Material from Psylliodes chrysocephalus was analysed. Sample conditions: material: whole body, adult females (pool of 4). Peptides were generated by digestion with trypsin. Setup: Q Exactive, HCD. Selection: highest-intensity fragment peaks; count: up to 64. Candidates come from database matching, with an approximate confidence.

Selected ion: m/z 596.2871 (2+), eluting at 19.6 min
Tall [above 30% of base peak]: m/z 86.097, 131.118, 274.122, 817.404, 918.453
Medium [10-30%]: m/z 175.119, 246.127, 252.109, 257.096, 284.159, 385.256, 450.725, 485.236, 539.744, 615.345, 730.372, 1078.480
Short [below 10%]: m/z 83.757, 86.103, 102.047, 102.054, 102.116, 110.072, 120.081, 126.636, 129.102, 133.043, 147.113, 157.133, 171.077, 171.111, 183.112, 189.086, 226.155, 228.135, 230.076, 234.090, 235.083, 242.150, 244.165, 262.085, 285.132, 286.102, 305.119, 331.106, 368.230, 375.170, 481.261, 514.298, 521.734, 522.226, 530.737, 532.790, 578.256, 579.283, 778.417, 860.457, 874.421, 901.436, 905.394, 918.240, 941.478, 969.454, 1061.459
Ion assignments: immonium L/I at 86.10 | immonium E at 102.05 | immonium C(cam) at 133.04 | internal TS-H2O at 171.08 | y1 at 175.12 | internal TS at 189.09 | internal C(+57.02)T-CO at 234.09 | a2 at 246.13 | internal C(+57.02)T at 262.09 | b2 at 274.12 | y3-NH3 at 368.23 | b3 at 375.17 | y3 at 385.26 | y8-H2O²⁺ at 450.73 | y4 at 514.30 | y9-H2O²⁺ at 530.74 | y9²⁺ at 539.74 | y5 at 615.35 | y6 at 730.37 | y7 at 817.40 | y8 at 918.45 | y9-NH3 at 1061.46 | y9 at 1078.48
ID: IC(+57.02)TSDTEPIR (99%)
Molecular formula: C48H82N14O19S
Error: -0.4 ppm
Matched intensity: 68%
Protein match: Uncharacterized protein (PSYICH_LOCUS7904, A0A9P0GEW8)
Protein's organism: Psylliodes chrysocephalus